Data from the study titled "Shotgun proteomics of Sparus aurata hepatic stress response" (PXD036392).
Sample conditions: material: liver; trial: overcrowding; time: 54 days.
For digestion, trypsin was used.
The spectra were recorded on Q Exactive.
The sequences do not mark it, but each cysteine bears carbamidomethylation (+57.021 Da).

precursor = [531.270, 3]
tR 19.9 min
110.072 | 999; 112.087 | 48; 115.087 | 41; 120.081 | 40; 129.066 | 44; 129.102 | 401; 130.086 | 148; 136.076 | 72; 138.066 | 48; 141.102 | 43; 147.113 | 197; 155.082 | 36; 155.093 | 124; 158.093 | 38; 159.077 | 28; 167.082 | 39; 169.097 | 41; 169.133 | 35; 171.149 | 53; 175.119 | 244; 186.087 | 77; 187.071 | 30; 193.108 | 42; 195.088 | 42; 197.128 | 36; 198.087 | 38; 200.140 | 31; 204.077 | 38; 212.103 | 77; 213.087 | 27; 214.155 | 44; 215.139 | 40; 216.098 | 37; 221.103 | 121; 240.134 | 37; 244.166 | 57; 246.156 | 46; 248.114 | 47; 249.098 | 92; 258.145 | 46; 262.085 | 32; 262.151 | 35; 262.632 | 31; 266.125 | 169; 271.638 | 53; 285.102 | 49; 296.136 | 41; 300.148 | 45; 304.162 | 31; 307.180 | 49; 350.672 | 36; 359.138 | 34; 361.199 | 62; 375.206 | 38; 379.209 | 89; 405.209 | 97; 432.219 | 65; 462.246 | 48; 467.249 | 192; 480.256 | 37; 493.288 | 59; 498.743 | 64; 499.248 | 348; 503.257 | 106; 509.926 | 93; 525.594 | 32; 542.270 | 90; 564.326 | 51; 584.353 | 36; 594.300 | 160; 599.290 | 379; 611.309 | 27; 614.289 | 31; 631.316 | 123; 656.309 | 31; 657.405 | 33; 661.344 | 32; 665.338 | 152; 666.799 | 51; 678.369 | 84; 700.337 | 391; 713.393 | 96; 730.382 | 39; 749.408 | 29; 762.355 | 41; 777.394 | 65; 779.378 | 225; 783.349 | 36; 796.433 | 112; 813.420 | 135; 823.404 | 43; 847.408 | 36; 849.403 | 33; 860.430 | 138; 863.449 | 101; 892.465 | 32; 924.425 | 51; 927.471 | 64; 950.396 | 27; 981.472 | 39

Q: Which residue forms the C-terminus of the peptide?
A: That is arginine (R).

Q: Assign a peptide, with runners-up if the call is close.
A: HQITNANLTGHTER
Probability: 0.99

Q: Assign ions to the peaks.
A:
110.072 → immonium H
700.337 → y6
599.290 → y5
175.119 → y1
779.378 → b7
266.125 → b2
594.300 → b5
665.338 → b6
813.420 → y7
405.209 → y3
249.098 → b2-NH3
542.270 → y4
379.209 → b3
186.087 → internal-NA
927.471 → y8
361.199 → b3-H2O
271.638 → y4++
462.246 → b4-H2O
112.087 → immonium R-NH3
248.114 → b2-H2O
300.148 → y5++
195.088 → internal-GH
762.355 → b7-NH3
296.136 → internal-TGH
215.139 → internal-IT
981.472 → y9-NH3
158.093 → y1-NH3
198.087 → internal-TN-H2O
480.256 → b4
216.098 → internal-TN
350.672 → y6++
197.128 → internal-IT-H2O
525.594 → prec-NH3+++
892.465 → b8
304.162 → y2
262.632 → y4-H2O++
159.077 → internal-TG

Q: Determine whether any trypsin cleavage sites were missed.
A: The peptide contains none.